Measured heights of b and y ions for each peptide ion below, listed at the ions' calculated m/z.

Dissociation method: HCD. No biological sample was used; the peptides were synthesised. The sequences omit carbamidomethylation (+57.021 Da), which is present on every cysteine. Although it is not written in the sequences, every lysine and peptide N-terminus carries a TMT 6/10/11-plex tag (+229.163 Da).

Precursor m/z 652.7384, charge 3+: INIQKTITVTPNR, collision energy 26
175.119 639 <y1>
343.254 410 <b1>
386.215 150 <y3>
457.297 70 <b2>
487.262 100 <y4>
528.352 440 <b5²⁺>
570.381 150 <b3>
578.876 480 <b6²⁺>
586.331 140 <y5>
629.888 150 <y9²⁺>
635.418 999 <b7²⁺>
685.942 230 <b8²⁺>
687.378 410 <y6>
693.917 190 <y10²⁺>
698.440 80 <b4>
735.476 260 <b9²⁺>
750.459 80 <y11²⁺>
786.000 599 <b10²⁺>
800.462 80 <y7>
807.480 450 <y12²⁺>
891.548 330 <b12²⁺>

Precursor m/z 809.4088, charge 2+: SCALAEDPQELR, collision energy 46
175.119 629 <y1>
288.203 480 <y2>
317.202 210 <b1>
417.246 50 <y3>
477.233 420 <b2>
545.304 20 <y4>
548.270 519 <b3>
642.357 999 <y5>
661.354 340 <b4>
732.391 160 <b5>
861.434 80 <b6>
976.461 180 <b7>

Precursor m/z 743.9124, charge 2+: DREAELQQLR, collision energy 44
175.119 999 <y1>
288.203 90 <y2>
345.197 300 <b1>
415.714 330 <b5²⁺>
416.262 50 <y3>
472.256 100 <b6²⁺>
501.298 70 <b2>
536.285 210 <b7²⁺>
544.320 50 <y4>
571.817 120 <y9²⁺>
600.315 70 <b8²⁺>
657.404 140 <y5>
701.378 40 <b4>
830.421 180 <b5>
857.484 120 <y7>
943.505 90 <b6>
986.527 90 <y8>
1071.563 40 <b7>
1199.622 40 <b8>
1312.706 40 <b9>

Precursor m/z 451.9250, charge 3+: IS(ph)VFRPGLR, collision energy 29
175.119 260 <y1>
221.642 160 <y4²⁺>
299.693 100 <y5²⁺>
343.254 60 <b1>
345.224 40 <y3>
373.227 90 <y6²⁺>
422.761 519 <y7²⁺>
442.277 999 <y4>
456.749 230 <b5²⁺>
510.253 40 <b2>
590.328 60 <b8²⁺>

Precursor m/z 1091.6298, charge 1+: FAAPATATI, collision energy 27
377.239 130 <b1>
405.234 10 <y4>
448.276 270 <b2>
519.313 999 <b3>
573.324 280 <y6>
616.366 30 <b4>
644.361 70 <y7>
687.403 200 <b5>
715.398 10 <y8>
788.450 240 <b6>
859.488 310 <b7>
960.535 230 <b8>

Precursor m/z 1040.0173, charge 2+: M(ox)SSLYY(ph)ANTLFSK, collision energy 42
376.276 869 <y1>
377.206 180 <b1>
463.308 999 <y2>
464.238 90 <b2>
551.270 130 <b3>
610.376 819 <y3>
664.354 120 <b4>
723.460 310 <y4>
824.508 220 <y5>
827.417 90 <b5>
938.551 210 <y6>
1009.588 150 <y7>
1070.447 30 <b6>
1252.618 40 <y8>
1415.681 30 <y9>
1469.658 20 <b10>

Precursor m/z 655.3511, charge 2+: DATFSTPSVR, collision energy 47
175.119 999 <y1>
274.187 130 <y2>
345.197 819 <b1>
361.219 30 <y3>
416.234 420 <b2>
458.272 290 <y4>
517.282 709 <b3>
559.320 60 <y5>
664.350 320 <b4>
751.382 260 <b5>
793.420 50 <y7>
852.430 60 <b6>
894.468 30 <y8>
965.505 180 <y9>

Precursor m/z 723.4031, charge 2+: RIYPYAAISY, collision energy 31
182.081 110 <y1>
269.113 250 <y2>
382.197 10 <y3>
386.271 30 <b1>
461.771 80 <b5²⁺>
497.290 370 <b6²⁺>
499.355 10 <b2>
532.808 999 <b7²⁺>
589.350 380 <b8²⁺>
632.866 240 <b9²⁺>
662.419 50 <b3>
922.535 30 <b5>
993.572 100 <b6>
1064.609 350 <b7>
1177.693 80 <b8>
1264.725 20 <b9>

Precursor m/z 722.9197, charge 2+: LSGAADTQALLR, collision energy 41
175.119 809 <y1>
288.203 100 <y2>
343.254 380 <b1>
401.287 70 <y3>
430.286 170 <b2>
472.324 90 <y4>
487.308 160 <b3>
558.345 420 <b4>
600.383 70 <y5>
629.382 300 <b5>
701.430 999 <y6>
744.409 829 <b6>
816.457 60 <y7>
845.457 210 <b7>
887.495 60 <y8>
958.532 40 <y9>
973.515 240 <b8>
1015.553 120 <y10>
1044.552 210 <b9>
1102.585 370 <y11>
1157.636 40 <b10>

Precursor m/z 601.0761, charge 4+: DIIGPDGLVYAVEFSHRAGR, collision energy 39
175.119 70 <y1>
232.140 20 <y2>
298.672 30 <y5²⁺>
303.178 80 <y3>
342.188 30 <y6²⁺>
345.197 270 <b1>
415.723 210 <y7²⁺>
458.281 480 <b2>
459.279 100 <y4>
480.244 120 <y8²⁺>
529.778 270 <y9²⁺>
565.297 549 <y10²⁺>
571.365 549 <b3>
596.338 20 <y5>
628.387 470 <b4>
646.828 999 <y11²⁺>
683.370 20 <y6>
696.363 440 <y12²⁺>
752.905 30 <y13²⁺>
781.415 120 <y14²⁺>
830.438 30 <y7>
838.929 80 <y15²⁺>
840.466 110 <b6>
887.455 10 <y16²⁺>
897.488 430 <b7>
915.966 20 <y17²⁺>
959.481 20 <y8>
1010.572 130 <b8>
1109.640 20 <b9>
1129.586 10 <y10>